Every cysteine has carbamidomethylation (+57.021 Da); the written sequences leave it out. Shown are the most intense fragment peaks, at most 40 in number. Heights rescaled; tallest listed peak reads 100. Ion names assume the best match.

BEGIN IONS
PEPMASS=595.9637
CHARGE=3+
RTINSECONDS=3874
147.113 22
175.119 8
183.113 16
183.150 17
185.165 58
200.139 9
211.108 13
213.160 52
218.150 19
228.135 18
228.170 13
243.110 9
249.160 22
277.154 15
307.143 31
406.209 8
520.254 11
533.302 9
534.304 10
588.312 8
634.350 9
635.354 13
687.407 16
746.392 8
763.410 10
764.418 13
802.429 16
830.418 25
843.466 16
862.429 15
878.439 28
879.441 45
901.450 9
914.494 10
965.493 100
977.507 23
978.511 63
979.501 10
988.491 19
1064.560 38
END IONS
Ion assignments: y1+ at 147.11; y2+ at 307.14; y3+ at 406.21; y4+ at 520.25; y7+ at 830.42; y8+ at 901.45; y9+ at 988.49; b2+ at 228.14; b2-NH3+ at 211.11; a2+ at 200.14
Potential peptides:
* LNQASFHSAPNVNVCK: 0.99
PTMs: only the fixed ones
Calculated monoisotopic mass: 1784.8628 Da
Error: +3.6 ppm
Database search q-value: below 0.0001
Measured neutral mass: 1784.869 Da
Stretches of unproven order: L1-N2, Q3-H7, P10-V12
Probable co-eluting peptide: KVYDLNEIAK (2+), giving y2+ at 218.15; b2+ at 228.17; y6+ at 687.41; y7+ at 802.43; b7+ at 862.43; y8+ at 965.49; y9+ at 1064.56

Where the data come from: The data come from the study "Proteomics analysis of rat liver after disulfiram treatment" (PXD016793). The biological source of the sample is Rattus norvegicus. Recorded for this sample: strain: Sprague-Dawley; material: liver; treatment: disulfiram; dose: 100 mg/kg body weight; medium: standard diet; time: 12 weeks. The proteins underwent trypsin digestion. Note that the data were acquired on Q Exactive with HCD fragmentation.